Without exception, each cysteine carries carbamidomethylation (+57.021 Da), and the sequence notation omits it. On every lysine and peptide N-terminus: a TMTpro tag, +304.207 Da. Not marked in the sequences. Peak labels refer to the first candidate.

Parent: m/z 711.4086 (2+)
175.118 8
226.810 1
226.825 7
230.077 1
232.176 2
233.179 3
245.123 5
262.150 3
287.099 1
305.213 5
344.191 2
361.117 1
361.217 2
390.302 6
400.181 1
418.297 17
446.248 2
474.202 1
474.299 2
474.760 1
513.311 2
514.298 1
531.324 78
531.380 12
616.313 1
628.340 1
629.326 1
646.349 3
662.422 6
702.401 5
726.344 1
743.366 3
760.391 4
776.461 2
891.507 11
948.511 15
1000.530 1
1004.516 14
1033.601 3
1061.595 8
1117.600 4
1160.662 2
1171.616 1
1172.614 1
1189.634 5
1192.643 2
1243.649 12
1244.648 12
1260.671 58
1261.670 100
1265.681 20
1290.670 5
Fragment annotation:
mz,ion
531.324,y5+
418.297,b1+
948.511,b6+
1004.516,y9+
531.380,b2+
1061.595,b7+
175.118,y1+
662.422,b3+
390.302,a1+
305.213,tag ion
702.401,prec-H2O++
245.123,y2-NH3+
760.391,y7+
262.150,y2+
646.349,y6+
1033.601,a7+
743.366,y7-NH3+
344.191,y3-NH3+
1160.662,b8+
776.461,b4+
513.311,y5-H2O+
361.217,y3+
474.299,y4+
287.099,int NDG
400.181,int NDGL
629.326,y6-NH3+
230.077,int ND
514.298,y5-NH3+
474.202,int LMND
628.340,y6-H2O+
361.117,int MND
Leading candidate: LLMNDGLVSR
Confidence: firm, 99%
Modified residues: only the fixed ones
Elemental formula: C55[13C]7H109N15[15N]2O18S
Calculated mass: 1420.8033 Da
Mass error: -0.4 ppm
Bonds covered: 9 of 9
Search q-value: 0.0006

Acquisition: Digestion was done with trypsin. Tandem mass spectra were obtained on Orbitrap Fusion Lumos.